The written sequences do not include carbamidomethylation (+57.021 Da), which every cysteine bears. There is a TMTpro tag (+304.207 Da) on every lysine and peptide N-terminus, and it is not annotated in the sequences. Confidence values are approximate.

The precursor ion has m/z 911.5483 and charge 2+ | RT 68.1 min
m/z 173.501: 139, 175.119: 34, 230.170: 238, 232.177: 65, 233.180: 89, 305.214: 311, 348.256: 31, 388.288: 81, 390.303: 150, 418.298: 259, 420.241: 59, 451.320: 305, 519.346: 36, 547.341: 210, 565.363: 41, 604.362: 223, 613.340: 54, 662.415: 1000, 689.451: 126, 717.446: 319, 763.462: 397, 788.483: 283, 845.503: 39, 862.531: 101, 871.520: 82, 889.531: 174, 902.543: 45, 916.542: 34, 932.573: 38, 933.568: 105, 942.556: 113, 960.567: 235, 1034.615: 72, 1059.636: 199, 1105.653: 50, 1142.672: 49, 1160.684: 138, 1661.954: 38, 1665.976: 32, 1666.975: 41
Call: LEGLATAVTPNK - 99%
Modifications: only the fixed ones
Error: -2.0 ppm
Explained intensity: 85%
Cleavages seen: 11 of 11
From protein: Oxysterol-binding protein (Osbpl11, A6IRL8)
Location: 25-36
Labelled peaks: 662.415 is y(3); 763.462 is y(4); 717.446 is b(4); 305.214 is tag ion; 451.320 is y(1); 788.483 is b(5); 418.298 is b(1); 960.567 is b(7); 604.362 is b(3); 547.341 is b(2); 1059.636 is b(8); 889.531 is b(6); 390.303 is a(1); 1160.684 is b(9); 689.451 is a(4); 942.556 is b(7)-H2O; 933.568 is y(6); 862.531 is y(5); 871.520 is b(6)-H2O; 1034.615 is y(7); 1105.653 is y(8); 1142.672 is b(9)-H2O; 902.543 is precursor-H2O^2; 565.363 is y(2); 845.503 is y(5)-NH3; 932.573 is a(7); 519.346 is a(2); 916.542 is y(6)-NH3

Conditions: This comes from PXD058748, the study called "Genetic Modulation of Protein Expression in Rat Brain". organism=Rattus norvegicus. Sample details: material: whole brain. The peptides result from digestion with trypsin. The instrument in this experiment was Orbitrap Fusion; ions were fragmented by HCD.